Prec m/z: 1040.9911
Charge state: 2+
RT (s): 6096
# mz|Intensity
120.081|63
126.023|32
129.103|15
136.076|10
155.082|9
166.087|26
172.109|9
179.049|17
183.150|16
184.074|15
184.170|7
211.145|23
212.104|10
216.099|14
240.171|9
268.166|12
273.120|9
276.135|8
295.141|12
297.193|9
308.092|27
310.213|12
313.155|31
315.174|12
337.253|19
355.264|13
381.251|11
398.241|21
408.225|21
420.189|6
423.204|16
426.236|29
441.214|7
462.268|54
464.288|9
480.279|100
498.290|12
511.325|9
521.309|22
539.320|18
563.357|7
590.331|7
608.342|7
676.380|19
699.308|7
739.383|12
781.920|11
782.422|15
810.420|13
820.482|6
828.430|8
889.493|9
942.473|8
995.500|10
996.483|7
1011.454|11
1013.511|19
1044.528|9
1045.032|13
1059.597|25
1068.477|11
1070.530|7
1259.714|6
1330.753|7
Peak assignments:
m/z 166.087: y1
m/z 441.214: y3
m/z 699.308: y6
m/z 1011.454: y9
m/z 1068.477: y10
m/z 313.155: b4
m/z 426.236: b5
m/z 539.320: b6
m/z 828.430: b9
m/z 942.473: b10
m/z 1013.511: b11
m/z 1070.530: b12
m/z 423.204: y3-H2O
m/z 295.141: b4-H2O
m/z 408.225: b5-H2O
m/z 521.309: b6-H2O
m/z 608.342: b7-H2O
m/z 739.383: b8-H2O
m/z 810.420: b9-H2O
m/z 995.500: b11-H2O
m/z 996.483: b11-NH3
m/z 398.241: a5
m/z 511.325: a6
m/z 212.104: int GPG
m/z 268.166: int PGI
m/z 273.120: int TNG
m/z 381.251: int PGIL
m/z 420.189: int GSQF
m/z 120.081: imm(F)
Sequence: TGPGILSMANAGPNTNGSQFF
Estimated confidence: 99%
Mods: none | Formula: C90H137N25O30S | Calculated mass: 2079.9684 Da | Error: -0.4 ppm | Matched intensity: 43% | Protein match: Peptidyl-prolyl cis-trans isomerase A (Ppia, P17742) | Position in protein: 93-113 | Species: Mus musculus | Precursor neutral mass: 2079.968 Da | Order taken from the database: T1-G4, S7-A9, P13-T15, N16-S18, Q19-F20

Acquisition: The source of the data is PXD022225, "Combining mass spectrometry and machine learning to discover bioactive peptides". Organism(s): Mus musculus. Peptidome map of seven metabolically active mouse tissues (liver, muscle, ileum, brain, pancreas, epididymal and subcutaneous fat) from four diabetes-research mouse groups: leptin receptor-deficient db/db versus db/+ on C57BL/KS, and C57BL/6J on low-fat versus high-fat diet, with 12 animals per group. The data were used to train a machine learning model that ranks candidate bioactive peptides, some of which were then tested for function. Take into account that no protease digestion was applied to these peptides. Fragmentation technique: HCD.